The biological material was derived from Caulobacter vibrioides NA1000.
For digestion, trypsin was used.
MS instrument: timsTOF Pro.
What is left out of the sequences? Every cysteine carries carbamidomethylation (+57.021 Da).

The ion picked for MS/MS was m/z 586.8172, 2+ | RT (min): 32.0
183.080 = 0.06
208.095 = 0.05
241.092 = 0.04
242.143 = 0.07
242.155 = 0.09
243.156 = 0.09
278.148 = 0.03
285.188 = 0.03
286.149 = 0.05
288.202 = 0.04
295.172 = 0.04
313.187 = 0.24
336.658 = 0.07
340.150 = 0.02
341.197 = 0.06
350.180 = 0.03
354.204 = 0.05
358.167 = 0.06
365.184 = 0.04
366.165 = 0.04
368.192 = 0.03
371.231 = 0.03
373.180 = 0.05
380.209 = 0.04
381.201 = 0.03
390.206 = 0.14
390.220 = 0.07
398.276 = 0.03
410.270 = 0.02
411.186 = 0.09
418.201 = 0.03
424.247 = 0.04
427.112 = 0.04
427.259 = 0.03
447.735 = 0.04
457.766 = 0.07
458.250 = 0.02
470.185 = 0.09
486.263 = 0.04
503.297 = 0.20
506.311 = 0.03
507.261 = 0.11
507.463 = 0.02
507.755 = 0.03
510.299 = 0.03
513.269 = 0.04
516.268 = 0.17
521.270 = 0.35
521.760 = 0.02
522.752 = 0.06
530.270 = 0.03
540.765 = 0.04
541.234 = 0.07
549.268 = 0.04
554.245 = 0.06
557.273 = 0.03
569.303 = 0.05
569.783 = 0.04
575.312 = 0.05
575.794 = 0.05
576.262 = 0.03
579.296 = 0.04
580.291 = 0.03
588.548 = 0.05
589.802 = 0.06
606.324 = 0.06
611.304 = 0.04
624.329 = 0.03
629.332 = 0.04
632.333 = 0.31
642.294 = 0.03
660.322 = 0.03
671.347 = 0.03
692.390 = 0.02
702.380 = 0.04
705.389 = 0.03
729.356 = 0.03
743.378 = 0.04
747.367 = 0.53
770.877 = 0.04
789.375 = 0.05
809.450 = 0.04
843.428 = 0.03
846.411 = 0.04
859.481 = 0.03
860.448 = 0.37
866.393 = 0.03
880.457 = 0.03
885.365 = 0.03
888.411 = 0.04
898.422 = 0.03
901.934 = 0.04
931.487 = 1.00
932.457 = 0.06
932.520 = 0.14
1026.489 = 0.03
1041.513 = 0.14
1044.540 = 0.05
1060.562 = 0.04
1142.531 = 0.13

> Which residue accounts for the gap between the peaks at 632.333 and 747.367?
That is a gap of 115.034, so it matches aspartate (D) (residue mass 115.027).

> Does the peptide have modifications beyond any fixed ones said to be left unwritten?
None to report.

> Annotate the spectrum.
390.206: y3, 503.297: y4, 632.333: y5, 747.367: y6, 860.448: y7, 931.487: y8, 530.270: y9++, 242.155: b2, 313.187: b3, 286.149: y2-NH3, 373.180: y3-NH3, 486.263: y4-NH3, 729.356: y6-H2O, 365.184: y6-H2O++, 843.428: y7-NH3, 1041.513: y9-H2O, 521.270: y9-H2O++, 521.760: y9-NH3++, 295.172: b3-H2O, 285.188: a3

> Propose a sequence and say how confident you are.
LQALDELSQR - secure, 99%